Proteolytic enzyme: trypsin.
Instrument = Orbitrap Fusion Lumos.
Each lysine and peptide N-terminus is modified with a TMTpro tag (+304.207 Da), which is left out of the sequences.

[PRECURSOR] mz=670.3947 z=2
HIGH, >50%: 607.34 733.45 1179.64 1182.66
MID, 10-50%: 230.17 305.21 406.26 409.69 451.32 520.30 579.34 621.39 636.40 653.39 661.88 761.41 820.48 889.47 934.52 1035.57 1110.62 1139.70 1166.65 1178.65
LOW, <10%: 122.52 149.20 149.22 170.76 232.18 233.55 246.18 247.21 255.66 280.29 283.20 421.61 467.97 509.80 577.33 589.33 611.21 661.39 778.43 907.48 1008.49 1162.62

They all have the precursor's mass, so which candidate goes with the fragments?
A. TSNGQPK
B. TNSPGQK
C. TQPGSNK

B. The counts of b and y ions that match are 6 for A, 10 for B and 4 for C.

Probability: 99%
Ion assignments: 451.32 y1 | 636.40 y3 | 733.45 y4 | 820.48 y5 | 934.52 y6 | 406.26 b1 | 520.30 b2 | 607.34 b3 | 761.41 b5 | 889.47 b6 | 589.33 b3-H2O | 579.34 a3 | 661.39 p-H2O++ | 661.88 p-NH3++ | 305.21 tag ion